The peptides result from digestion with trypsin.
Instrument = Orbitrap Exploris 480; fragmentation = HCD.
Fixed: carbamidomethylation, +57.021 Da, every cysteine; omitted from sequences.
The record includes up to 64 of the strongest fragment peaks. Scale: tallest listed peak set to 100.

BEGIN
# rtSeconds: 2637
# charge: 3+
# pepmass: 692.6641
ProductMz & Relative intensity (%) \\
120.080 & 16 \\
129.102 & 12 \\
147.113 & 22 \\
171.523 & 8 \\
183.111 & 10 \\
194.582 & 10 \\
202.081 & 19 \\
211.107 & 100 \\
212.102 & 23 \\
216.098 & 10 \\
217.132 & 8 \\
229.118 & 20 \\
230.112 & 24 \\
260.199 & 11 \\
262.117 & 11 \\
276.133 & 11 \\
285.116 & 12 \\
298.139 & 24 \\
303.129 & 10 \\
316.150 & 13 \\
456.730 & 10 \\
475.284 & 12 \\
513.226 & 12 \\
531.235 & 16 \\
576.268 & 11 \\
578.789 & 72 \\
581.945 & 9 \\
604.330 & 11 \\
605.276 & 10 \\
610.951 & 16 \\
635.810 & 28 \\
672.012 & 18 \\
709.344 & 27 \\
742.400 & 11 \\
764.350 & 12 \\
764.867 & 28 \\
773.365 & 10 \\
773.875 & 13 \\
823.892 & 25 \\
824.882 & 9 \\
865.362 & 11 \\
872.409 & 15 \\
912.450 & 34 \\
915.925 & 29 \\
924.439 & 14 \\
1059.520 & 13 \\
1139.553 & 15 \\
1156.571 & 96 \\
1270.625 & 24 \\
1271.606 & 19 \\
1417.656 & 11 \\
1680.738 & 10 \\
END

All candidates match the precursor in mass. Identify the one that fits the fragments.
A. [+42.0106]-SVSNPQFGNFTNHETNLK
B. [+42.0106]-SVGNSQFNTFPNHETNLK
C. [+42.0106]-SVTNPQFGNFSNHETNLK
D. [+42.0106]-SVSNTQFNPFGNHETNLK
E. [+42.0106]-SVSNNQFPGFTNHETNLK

Candidate D.

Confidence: 99%
Explained peaks:
120.080  immonium F
129.102  y1-H2O
147.113  y1
202.081  SN internal
211.107  b2-H2O
212.102  NP internal
216.098  NT internal
229.118  b2
230.112  TQ internal
260.199  y2
262.117  FN internal
276.133  QF internal
285.116  SNT-H2O internal
298.139  b3-H2O
303.129  SNT internal
316.150  b3
456.730  y8++
475.284  y4
513.226  b5-H2O
531.235  b5
578.789  y10++
604.330  y5
635.810  y11++
709.344  y12++
764.867  y13-NH3++
773.365  y13++
823.892  y14++
872.409  y15-NH3++
912.450  y8
915.925  y16-NH3++
924.439  y16++
1059.520  y9
1139.553  y10-NH3
1156.571  y10
1270.625  y11